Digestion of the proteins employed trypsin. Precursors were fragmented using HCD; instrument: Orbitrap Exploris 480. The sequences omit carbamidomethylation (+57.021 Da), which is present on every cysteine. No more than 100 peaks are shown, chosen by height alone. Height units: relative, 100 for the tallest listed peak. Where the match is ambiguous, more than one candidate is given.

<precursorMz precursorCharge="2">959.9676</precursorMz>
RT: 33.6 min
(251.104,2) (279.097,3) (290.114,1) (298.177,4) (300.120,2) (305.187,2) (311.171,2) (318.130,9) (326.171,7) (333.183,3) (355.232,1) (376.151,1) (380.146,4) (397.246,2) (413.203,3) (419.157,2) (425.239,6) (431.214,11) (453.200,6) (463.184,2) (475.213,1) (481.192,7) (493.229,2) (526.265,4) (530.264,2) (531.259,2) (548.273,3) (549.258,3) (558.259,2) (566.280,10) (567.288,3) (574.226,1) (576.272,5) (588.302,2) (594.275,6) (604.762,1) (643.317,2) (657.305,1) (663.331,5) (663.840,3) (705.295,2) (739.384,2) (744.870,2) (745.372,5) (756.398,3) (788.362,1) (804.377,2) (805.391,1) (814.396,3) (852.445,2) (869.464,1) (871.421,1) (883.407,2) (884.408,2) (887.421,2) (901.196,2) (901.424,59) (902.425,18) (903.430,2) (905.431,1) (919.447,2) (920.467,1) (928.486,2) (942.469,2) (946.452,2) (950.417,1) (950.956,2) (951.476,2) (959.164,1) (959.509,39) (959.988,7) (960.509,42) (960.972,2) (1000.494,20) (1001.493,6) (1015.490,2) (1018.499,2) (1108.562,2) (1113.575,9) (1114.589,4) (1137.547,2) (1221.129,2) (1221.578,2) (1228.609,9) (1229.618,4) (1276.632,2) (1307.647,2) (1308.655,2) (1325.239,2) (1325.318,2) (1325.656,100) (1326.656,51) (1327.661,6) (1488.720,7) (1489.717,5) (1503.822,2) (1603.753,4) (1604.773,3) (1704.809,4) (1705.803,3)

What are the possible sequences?
ITTDYPDIVPFMTYSR (very strong)

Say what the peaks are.
251.104 (internal YS) | 279.097 (internal DY) | 298.177 (b3-H2O) | 300.120 (internal TTD-H2O) | 318.130 (internal TTD) | 326.171 (internal PDI) | 376.151 (internal DYP) | 380.146 (internal TDY) | 413.203 (b4-H2O) | 425.239 (internal PDIV) | 431.214 (b4) | 481.192 (internal TTDY) | 526.265 (y4) | 566.280 (a5) | 567.288 (a5 13C) | 576.272 (b5-H2O) | 594.275 (b5) | 657.305 (y5) | 663.331 (y11++) | 744.870 (y12++) | 788.362 (b7-H2O) | 804.377 (y6) | 883.407 (y7-H2O) | 884.408 (y7-NH3) | 901.424 (y7) | 902.425 (y7 13C) | 903.430 (y7 13C2) | 919.447 (b8) | 950.956 (p-H2O++) | 1000.494 (y8) | 1001.493 (y8 13C) | 1018.499 (b9) | 1113.575 (y9) | 1228.609 (y10) | 1229.618 (y10 13C) | 1307.647 (y11-H2O) | 1308.655 (y11-NH3) | 1325.656 (y11) | 1326.656 (y11 13C) | 1327.661 (y11 13C2) | 1488.720 (y12) | 1489.717 (y12 13C) | 1603.753 (y13) | 1704.809 (y14) | 1705.803 (y14 13C)